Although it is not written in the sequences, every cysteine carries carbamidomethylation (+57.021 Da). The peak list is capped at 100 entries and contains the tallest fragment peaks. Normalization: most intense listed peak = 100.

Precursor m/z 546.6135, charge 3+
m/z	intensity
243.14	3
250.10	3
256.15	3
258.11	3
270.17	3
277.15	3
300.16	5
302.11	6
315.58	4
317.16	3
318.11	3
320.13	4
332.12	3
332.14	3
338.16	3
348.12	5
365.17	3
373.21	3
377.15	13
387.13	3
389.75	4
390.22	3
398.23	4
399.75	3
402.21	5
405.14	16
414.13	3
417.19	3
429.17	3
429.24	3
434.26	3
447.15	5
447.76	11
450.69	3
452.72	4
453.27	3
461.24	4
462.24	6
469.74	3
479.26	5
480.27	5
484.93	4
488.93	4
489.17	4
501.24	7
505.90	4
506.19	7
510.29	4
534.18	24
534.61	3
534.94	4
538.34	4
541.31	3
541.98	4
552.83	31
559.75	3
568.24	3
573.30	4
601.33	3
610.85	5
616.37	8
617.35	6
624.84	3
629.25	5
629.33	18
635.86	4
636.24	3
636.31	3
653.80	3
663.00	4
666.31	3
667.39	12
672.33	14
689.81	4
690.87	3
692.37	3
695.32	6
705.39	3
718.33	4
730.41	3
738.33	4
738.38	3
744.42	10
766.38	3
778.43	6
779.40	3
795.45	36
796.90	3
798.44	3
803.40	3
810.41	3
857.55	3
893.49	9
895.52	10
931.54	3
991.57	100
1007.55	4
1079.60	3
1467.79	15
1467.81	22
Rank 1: SN[-17.0265]YGELPVQEHLLR - 70%; or something unlisted - 30%
Peak annotations: 243.14 [int(EL)], 258.11 [int(QE)], 300.16 [int(GEL)], 318.11 [int(N[-17.0265]YG)], 320.13 [a3], 348.12 [b3], 377.15 [a4], 387.13 [b4-H2O], 398.23 [y6++], 405.14 [b4], 447.15 [int(N[-17.0265]YGE)], 447.76 [y7++], 506.19 [a5], 534.18 [b5], 538.34 [y4], 552.83 [y9++], 617.35 [y10++], 629.25 [b6-H2O], 667.39 [y5], 795.45 [y6], 991.57 [y8]

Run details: Sample origin: Mus musculus. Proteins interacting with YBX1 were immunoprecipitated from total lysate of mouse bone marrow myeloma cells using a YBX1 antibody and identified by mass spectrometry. Sample details: material: bone marrow myeloma cells; treatment: immunoprecipitation with anti-YBX1 antibody; extract: YBX1 immunoprecipitate, in-gel trypsin digest. Proteins were subjected to digestion with trypsin. The fragmentation method was CID, and the measurements were made on Q Exactive HF.